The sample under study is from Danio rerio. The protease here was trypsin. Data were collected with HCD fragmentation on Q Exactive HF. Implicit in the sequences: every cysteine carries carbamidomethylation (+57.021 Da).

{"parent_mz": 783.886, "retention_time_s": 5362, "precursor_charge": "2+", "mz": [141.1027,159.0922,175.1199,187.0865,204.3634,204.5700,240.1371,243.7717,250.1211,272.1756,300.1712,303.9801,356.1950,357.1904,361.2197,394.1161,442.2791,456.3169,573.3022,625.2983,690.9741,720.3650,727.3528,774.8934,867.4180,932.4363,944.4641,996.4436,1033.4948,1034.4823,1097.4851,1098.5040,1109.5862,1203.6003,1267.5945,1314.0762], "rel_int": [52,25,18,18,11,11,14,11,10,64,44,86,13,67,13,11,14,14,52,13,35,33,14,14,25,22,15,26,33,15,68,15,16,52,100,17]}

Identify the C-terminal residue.
It is arginine (R).

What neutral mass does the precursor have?
M = (m/z − 1.00728) × 2 = 1565.757 Da.

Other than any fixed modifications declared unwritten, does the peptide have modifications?
Yes, report oxidation on M7.

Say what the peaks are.
y1 +R 175.1199, y3 +SV 361.2197, y5 +PD 573.3022, y6 +F 720.3650, y7 +M[Oxidation] 867.4180, y8 +E 996.4436, y9 +T 1097.4851, y11 +GL 1267.5945, y12 2+ +W 727.3528, b2 +LW 300.1712, b3 +G 357.1904, y9-CH4SO 1033.4948, y11-CH4SO 1203.6003, y11-H2O 2+ 625.2983, a2 272.1756, precursor-H2O 2+ 774.8934, imm(W) 159.0922

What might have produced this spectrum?
LWGLTEM[Oxidation]FPDSVR
Estimated confidence: almost certain

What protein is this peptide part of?
Mitochondrial import receptor subunit TOM22 homolog (tomm22, Q6IQJ1), residues 40 to 52.

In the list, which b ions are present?
b2 and b3.

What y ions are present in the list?
y1, y3, y5, y6, y7, y8, y9, y11 and y12.

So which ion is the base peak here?
The annotation at m/z 1267.5945 is y11, which stands for the last 11 residues (GLTEMFPDSVR), charge 1+.